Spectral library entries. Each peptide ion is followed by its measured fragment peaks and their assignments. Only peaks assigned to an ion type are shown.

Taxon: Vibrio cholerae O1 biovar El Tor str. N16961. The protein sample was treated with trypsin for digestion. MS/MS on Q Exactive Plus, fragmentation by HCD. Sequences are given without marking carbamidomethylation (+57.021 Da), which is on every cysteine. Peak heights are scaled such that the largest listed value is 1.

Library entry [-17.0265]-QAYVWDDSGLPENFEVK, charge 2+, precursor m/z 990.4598
[102.055,0.037] = E immonium
[120.081,0.174] = F immonium
[129.102,0.146] = y1-H2O
[136.076,0.282] = Y immonium
[147.113,0.063] = y1
[159.092,0.206] = W immonium
[201.123,0.051] = internal-EV-CO
[227.104,0.047] = internal-PE
[229.118,0.044] = internal-EV
[244.092,0.136] = internal-EN
[246.181,0.049] = y2
[341.146,0.049] = internal-PEN
[346.139,0.074] = b3
[417.210,0.234] = a4
[445.205,0.270] = b4
[522.293,0.050] = y4
[617.254,0.059] = internal-PENFE
[631.289,0.340] = b5
[636.329,0.072] = y5
[845.396,0.055] = y7-NH3
[862.432,1.000] = y7
[1032.525,0.128] = y9
[1349.597,0.147] = y12
Probability: 99%

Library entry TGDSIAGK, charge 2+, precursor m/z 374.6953
[129.103,0.178] = y1-H2O
[131.081,0.216] = a2
[159.076,0.293] = b2
[204.134,0.198] = y2
[275.170,0.758] = y3
[475.287,0.293] = y5
[590.308,0.326] = y6
[647.337,1.000] = y7
Probability: 99%

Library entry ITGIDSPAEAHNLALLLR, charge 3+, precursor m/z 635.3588
[102.054,0.084] = E immonium
[110.071,0.082] = H immonium
[175.118,0.345] = y1
[187.143,1.000] = a2
[197.127,0.220] = b2-H2O
[215.138,0.588] = b2
[254.148,0.391] = b3-H2O
[288.201,0.075] = y2
[369.177,0.084] = internal-PAEA
[373.167,0.071] = internal-GIDS
[401.284,0.107] = y3
[585.402,0.215] = y5
[659.381,0.635] = y12²⁺
[698.480,0.076] = y6
[702.895,0.240] = y13²⁺
[703.397,0.273] = y13²⁺ isotope
[760.405,0.406] = y14²⁺
[812.529,0.470] = y7
[845.455,0.290] = y16²⁺
[845.958,0.465] = y16²⁺ isotope
[949.588,0.426] = y8
[1020.623,0.435] = y9
[1149.653,0.183] = y10
Probability: 99%

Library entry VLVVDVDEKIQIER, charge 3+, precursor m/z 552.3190
[102.054,0.054] = E immonium
[171.148,0.345] = internal-VV-CO
[175.118,0.265] = y1
[185.164,1.000] = a2
[199.143,0.088] = internal-VV
[213.158,0.625] = b2
[314.169,0.109] = internal-VVD
[449.260,0.066] = y7-H2O²⁺
[545.299,0.104] = y4
[565.312,0.107] = y9²⁺
[622.823,0.087] = y10²⁺
[658.387,0.353] = y5
[721.891,0.218] = y12²⁺
[786.475,0.101] = y6
[915.523,0.089] = y7
[1030.547,0.203] = y8
Probability: 99%

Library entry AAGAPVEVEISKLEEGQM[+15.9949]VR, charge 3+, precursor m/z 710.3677
[101.071,0.063] = Q immonium
[115.086,0.349] = a2
[143.081,0.379] = b2
[169.096,0.166] = internal-AP
[169.132,0.284] = internal-PV-CO
[175.118,0.132] = y1
[197.127,0.213] = internal-PV
[200.101,1.000] = b3
[216.133,0.045] = internal-SK
[226.117,0.127] = internal-GAP
[229.116,0.120] = internal-VE
[243.144,0.378] = a4
[271.138,0.221] = b4
[326.169,0.271] = internal-PVE
[425.236,0.152] = internal-PVEV
[554.278,0.229] = internal-PVEVE
[606.301,0.132] = y5
[671.339,0.053] = y6-CH4SO
[735.342,0.181] = y6
[767.393,0.115] = y13²⁺
[799.917,0.058] = y14-CH4SO²⁺
[823.412,0.045] = y14-NH3²⁺
[831.912,0.232] = y14²⁺
[864.371,0.213] = y7
[881.450,0.042] = y15²⁺
[897.979,0.197] = y16-CH4SO²⁺
[913.470,0.057] = y8-CH4SO
[929.975,0.406] = y16²⁺
[977.454,0.192] = y8
[993.997,0.128] = y18²⁺
[1041.562,0.042] = y9-CH4SO
[1128.587,0.107] = y10-CH4SO
[1192.599,0.259] = y10
[1305.672,0.047] = y11
Probability: 99%